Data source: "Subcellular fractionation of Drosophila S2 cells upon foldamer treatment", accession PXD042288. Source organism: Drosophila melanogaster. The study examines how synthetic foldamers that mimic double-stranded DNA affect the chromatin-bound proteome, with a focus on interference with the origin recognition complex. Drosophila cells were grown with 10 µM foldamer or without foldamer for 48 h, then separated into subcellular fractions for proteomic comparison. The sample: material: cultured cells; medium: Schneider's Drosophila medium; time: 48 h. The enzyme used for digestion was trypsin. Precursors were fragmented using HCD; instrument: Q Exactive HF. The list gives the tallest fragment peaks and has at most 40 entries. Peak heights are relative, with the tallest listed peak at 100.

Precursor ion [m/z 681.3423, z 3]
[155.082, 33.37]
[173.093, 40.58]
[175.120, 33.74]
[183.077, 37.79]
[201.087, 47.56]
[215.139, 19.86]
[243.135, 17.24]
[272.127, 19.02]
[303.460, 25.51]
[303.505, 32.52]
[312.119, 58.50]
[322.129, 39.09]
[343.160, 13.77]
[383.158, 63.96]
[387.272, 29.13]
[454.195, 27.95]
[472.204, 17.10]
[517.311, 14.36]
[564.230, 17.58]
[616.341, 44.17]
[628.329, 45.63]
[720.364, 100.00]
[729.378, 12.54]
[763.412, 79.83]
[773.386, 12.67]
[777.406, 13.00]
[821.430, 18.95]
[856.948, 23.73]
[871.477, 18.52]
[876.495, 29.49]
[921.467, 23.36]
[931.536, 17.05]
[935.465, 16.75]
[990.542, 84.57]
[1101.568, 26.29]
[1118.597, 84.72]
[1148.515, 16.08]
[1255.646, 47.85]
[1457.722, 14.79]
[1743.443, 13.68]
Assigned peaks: 175.120 = y1 | 387.272 = y3 | 616.341 = y5 | 763.412 = y6 | 876.495 = y7 | 990.542 = y8 | 1118.597 = y9 | 1255.646 = y10 | 628.329 = y10++ | 1457.722 = y11 | 821.430 = y13++ | 856.948 = y14++ | 921.467 = y15++ | 201.087 = b2 | 472.204 = b5 | 1101.568 = y9-NH3 | 720.364 = y11-H2O++ | 183.077 = b2-H2O | 312.119 = b3-H2O | 383.158 = b4-H2O | 454.195 = b5-H2O | 1148.515 = b10-H2O | 173.093 = a2 | 272.127 = int(AEA) | 343.160 = int(NDL)
Best hit: EAEAALW[+15.9949]HQNLFNDLVR [90%]
Modified residues: oxidation on W7; Monoisotopic mass: 2041.0017 Da; Mass error: +1.6 ppm; Matched intensity: 77%; Protein match: Pyruvate kinase (Pyk, O62619); Taxon: Drosophila melanogaster; Observed mass: 2041.005 Da; Order not shown by the fragments: E1-A2, N13-D14, L15-V16